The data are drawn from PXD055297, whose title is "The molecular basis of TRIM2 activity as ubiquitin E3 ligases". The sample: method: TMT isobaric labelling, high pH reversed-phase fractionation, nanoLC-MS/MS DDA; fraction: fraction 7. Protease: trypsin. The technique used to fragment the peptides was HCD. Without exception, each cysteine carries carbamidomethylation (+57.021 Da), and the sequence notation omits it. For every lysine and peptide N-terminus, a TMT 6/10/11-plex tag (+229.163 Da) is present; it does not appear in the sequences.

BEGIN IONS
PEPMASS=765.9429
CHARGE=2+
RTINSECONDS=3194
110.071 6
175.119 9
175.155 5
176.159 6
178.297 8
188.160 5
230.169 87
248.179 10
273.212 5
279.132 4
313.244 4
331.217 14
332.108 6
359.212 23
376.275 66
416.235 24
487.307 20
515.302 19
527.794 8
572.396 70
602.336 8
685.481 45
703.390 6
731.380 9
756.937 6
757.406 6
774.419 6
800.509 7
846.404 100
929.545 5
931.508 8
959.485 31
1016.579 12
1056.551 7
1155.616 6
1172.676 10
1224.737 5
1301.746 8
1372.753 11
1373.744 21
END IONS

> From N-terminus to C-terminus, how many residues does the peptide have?
Length: 10 residues.

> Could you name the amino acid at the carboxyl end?
It is lysine (K).

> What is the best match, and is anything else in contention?
EGVSEDLPVK
Estimated confidence: 99%

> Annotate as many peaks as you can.
intact tag	230.169
a1	331.217
SED internal	332.108
b1	359.212
y1	376.275
b2	416.235
a3	487.307
b3	515.302
y3	572.396
b4	602.336
y4	685.481
b5	731.380
p-H2O++	756.937
y5	800.509
b6	846.404
y6	929.545
b7	959.485
y7	1016.579
b8	1056.551
b9	1155.616
y9	1172.676

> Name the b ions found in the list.
b1, b2, b3, b4, b5, b6, b7, b8 and b9.